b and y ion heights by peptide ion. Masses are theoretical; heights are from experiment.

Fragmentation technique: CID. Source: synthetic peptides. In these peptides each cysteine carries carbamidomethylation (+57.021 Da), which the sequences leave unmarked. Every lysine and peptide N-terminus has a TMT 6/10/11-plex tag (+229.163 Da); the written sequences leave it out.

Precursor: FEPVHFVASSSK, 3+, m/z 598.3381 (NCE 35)
376.2757, 130 (y1)
377.2386, 20 (b1)
420.2343, 829 (b5^2+)
463.3078, 260 (y2)
493.7685, 999 (b6^2+)
506.2812, 40 (b2)
543.3027, 460 (b7^2+)
546.3060, 50 (y8^2+)
550.3398, 240 (y3)
578.8213, 460 (b8^2+)
622.3373, 100 (b9^2+)
637.3718, 450 (y4)
644.3666, 20 (y10^2+)
665.8533, 30 (b10^2+)
702.4024, 260 (b4)
708.4089, 529 (y5)
709.3693, 210 (b11^2+)
807.4774, 240 (y6)
839.4613, 80 (b5)
954.5458, 90 (y7)

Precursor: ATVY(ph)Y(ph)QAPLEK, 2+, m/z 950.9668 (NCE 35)
301.2073, 80 (b1)
376.2757, 360 (y1)
402.2550, 90 (b2)
501.3234, 110 (b3)
505.3183, 200 (y2)
618.4024, 30 (y3)
715.4551, 999 (y4)
744.3531, 50 (b4)
750.3430, 10 (y9^2+)
786.4922, 240 (y5)
914.5508, 60 (y6)
987.3828, 50 (b5)
1115.4413, 190 (b6)
1157.5806, 50 (y7)
1186.4784, 509 (b7)
1396.6152, 80 (b9)
1400.6101, 90 (y8)
1499.6786, 50 (y9)
1525.6578, 150 (b10)
1600.7263, 80 (y10)

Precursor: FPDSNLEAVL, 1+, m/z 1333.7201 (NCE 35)
377.2386, 20 (b1)
589.3184, 290 (b3)
676.3503, 30 (b4)
790.3933, 120 (b5)
903.4774, 170 (b6)
957.4888, 80 (y9)
1032.5199, 500 (b7)
1103.5570, 709 (b8)
1202.6255, 999 (b9)

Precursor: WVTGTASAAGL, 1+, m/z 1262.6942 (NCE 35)
416.2495, 120 (b1)
515.3179, 220 (b2)
616.3656, 180 (b3)
673.3871, 110 (b4)
748.3835, 20 (y9)
774.4348, 340 (b5)
845.4719, 440 (b6)
847.4520, 20 (y10)
932.5039, 539 (b7)
1003.5410, 639 (b8)
1074.5781, 999 (b9)
1131.5996, 460 (b10)

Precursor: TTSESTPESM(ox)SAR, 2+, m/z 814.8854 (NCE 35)
246.1561, 17 (y2)
331.2179, 166 (b1)
333.1881, 67 (y3)
348.6527, 17 (y6^2+)
432.2656, 166 (b2)
480.2235, 33 (y4)
491.2189, 67 (y9^2+)
519.2976, 200 (b3)
567.2555, 682 (y5)
648.3402, 782 (b4)
649.7801, 150 (y12^2+)
696.2981, 50 (y6)
735.3722, 366 (b5)
793.3509, 766 (y7)
836.4199, 916 (b6)
894.3986, 133 (y8)
981.4306, 466 (y9)
1062.5153, 999 (b8)
1110.4731, 133 (y10)
1149.5472, 100 (b9)
1197.5052, 183 (y11)
1296.5826, 67 (b10)
1298.5529, 333 (y12)
1383.6147, 33 (b11)
1454.6519, 117 (b12)

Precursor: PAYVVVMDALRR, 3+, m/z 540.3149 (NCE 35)
175.1190, 160 (y1)
222.6557, 10 (y3^2+)
258.1743, 659 (y4^2+)
315.6877, 40 (y5^2+)
331.2201, 30 (y2)
381.2080, 80 (y6^2+)
398.2601, 70 (b2)
430.7422, 110 (y7^2+)
444.3041, 40 (y3)
480.2764, 60 (y8^2+)
515.3412, 120 (y4)
529.8106, 30 (y9^2+)
561.3234, 300 (b3)
611.3423, 40 (y10^2+)
630.3682, 100 (y5)
646.8608, 60 (y11^2+)
660.3918, 559 (b4)
722.9128, 999 (b11^2+)
759.4603, 480 (b5)
761.4087, 120 (y6)
858.5287, 190 (b6)
860.4771, 60 (y7)
959.5455, 10 (y8)
989.5692, 20 (b7)
1104.5961, 240 (b8)
1175.6332, 20 (b9)
1288.7173, 20 (b10)

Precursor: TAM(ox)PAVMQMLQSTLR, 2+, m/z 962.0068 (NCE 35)
402.2550, 500 (b2)
549.2904, 500 (b3)
717.4254, 250 (y6)
1107.5649, 250 (y9)
1374.7231, 999 (y12)

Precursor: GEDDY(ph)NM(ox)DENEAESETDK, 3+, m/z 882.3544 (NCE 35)
287.1917, 36 (b1)
296.6788, 54 (y3^2+)
376.2757, 464 (y1)
404.7161, 54 (y5^2+)
416.2343, 36 (b2)
469.2374, 36 (y6^2+)
491.3027, 357 (y2)
504.7560, 71 (y7^2+)
531.2612, 71 (b3)
569.2773, 54 (y8^2+)
592.3503, 820 (y3)
626.2988, 143 (y9^2+)
646.2881, 89 (b4)
690.8201, 89 (y10^2+)
721.3929, 392 (y4)
748.3335, 89 (y11^2+)
808.4250, 999 (y5)
889.3178, 161 (b5)
937.4676, 357 (y6)
1000.3875, 71 (y14^2+)
1003.3607, 125 (b6)
1008.5047, 250 (y7)
1057.9010, 36 (y15^2+)
1115.4144, 54 (y16^2+)
1137.5472, 125 (y8)
1150.3961, 232 (b7)
1179.9358, 54 (y17^2+)
1251.5902, 71 (y9)
1265.4231, 125 (b8)
1394.4657, 428 (b9)
1508.5085, 89 (b10)
1637.5511, 125 (b11)
1708.5883, 36 (b12)
1837.6309, 36 (b13)

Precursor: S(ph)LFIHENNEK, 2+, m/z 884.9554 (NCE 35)
376.2757, 450 (y1)
397.1686, 100 (b1)
431.7270, 20 (y5^2+)
454.2357, 10 (b5^2+)
500.2565, 30 (y6^2+)
505.3183, 80 (y2)
510.2526, 40 (b2)
556.7985, 80 (y7^2+)
575.7784, 20 (b7^2+)
619.3613, 130 (y3)
630.3327, 30 (y8^2+)
632.7999, 20 (b8^2+)
657.3210, 310 (b3)
686.8748, 50 (y9^2+)
697.3212, 180 (b9^2+)
733.4042, 509 (y4)
770.4051, 709 (b4)
862.4468, 370 (y5)
907.4641, 110 (b5)
999.5057, 999 (y6)
1036.5066, 190 (b6)
1112.5897, 410 (y7)
1150.5496, 40 (b7)
1259.6582, 190 (y8)
1264.5925, 30 (b8)
1372.7422, 200 (y9)
1393.6350, 120 (b9)

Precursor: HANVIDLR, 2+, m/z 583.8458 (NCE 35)
175.1190, 30 (y1)
288.2030, 679 (y2)
367.2291, 30 (b1)
438.2662, 20 (b2)
440.2479, 40 (b6^2+)
552.3091, 90 (b3)
651.3776, 40 (b4)
729.4254, 20 (y6)
764.4617, 30 (b5)
800.4625, 40 (y7)
879.4886, 999 (b6)
992.5726, 20 (b7)

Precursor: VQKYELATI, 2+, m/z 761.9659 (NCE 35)
329.2386, 40 (b1)
457.2972, 20 (b2)
489.3128, 40 (b4^2+)
553.8342, 410 (b5^2+)
597.8502, 10 (y8^2+)
610.3762, 330 (b6^2+)
645.8947, 999 (b7^2+)
696.4186, 709 (b8^2+)
814.5551, 20 (b3)
977.6184, 20 (b4)
1066.6345, 30 (y7)
1106.6610, 30 (b5)
1194.6931, 60 (y8)
1219.7451, 20 (b6)
1290.7822, 20 (b7)